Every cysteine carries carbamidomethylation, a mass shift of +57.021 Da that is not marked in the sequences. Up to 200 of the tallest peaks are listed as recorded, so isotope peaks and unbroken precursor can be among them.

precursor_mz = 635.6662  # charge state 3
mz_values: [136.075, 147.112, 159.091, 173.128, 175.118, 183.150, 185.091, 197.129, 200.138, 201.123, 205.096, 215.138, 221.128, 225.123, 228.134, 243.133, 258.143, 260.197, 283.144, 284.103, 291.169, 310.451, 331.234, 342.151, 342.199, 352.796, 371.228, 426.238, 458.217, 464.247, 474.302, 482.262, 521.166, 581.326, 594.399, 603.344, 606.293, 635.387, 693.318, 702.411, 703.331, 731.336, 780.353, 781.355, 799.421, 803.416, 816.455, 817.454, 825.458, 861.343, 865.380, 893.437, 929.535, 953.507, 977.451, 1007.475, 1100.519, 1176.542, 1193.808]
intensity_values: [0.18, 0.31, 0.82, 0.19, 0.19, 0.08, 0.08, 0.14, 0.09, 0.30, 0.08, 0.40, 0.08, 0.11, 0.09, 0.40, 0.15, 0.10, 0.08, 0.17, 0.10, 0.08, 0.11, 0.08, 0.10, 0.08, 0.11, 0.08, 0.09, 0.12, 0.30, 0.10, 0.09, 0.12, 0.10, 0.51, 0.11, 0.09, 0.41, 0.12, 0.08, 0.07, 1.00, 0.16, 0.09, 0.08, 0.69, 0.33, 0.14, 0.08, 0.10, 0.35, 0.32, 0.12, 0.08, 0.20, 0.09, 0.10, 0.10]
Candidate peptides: {"ELVTGVLWNLSSCDALK": "99%"}
Molecular formula: C84H137N21O27S; Theoretical neutral mass: 1903.9713 Da; Protein's organism: Mus musculus; Stretches of unproven order: E1-L2, T4-W8, C13-D14
Matched peaks: 780.353 [y7] | 159.091 [Imm-W] | 693.318 [y6] | 215.138 [a2] | 243.133 [b2] | 893.437 [y8] | 147.112 [y1] | 201.123 [internal VT] | 1007.475 [y9] | 173.128 [internal VT-CO] | 781.355 [y7 iso1] | 258.143 [internal VTG] | 581.326 [b6-H2O] | 606.293 [y5] | 331.234 [y3] | 225.123 [b2-H2O] | 371.228 [internal LVTG] | 482.262 [b5-H2O] | 342.199 [b3] | 1176.542 [y10-NH3] | 260.197 [y2] | 200.138 [internal NL-CO] | 228.134 [internal NL]

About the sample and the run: This sample is of Mus musculus origin. Experimental condition: material: whole brain lysate immunoprecipitate; treatment: anti-Gαo IP, GDP; dose: 100 µM nucleotide; extract: gel plug in-gel tryptic digest. Protein cleavage by trypsin. Peptides were fragmented with HCD and the spectra were recorded on Q Exactive Plus.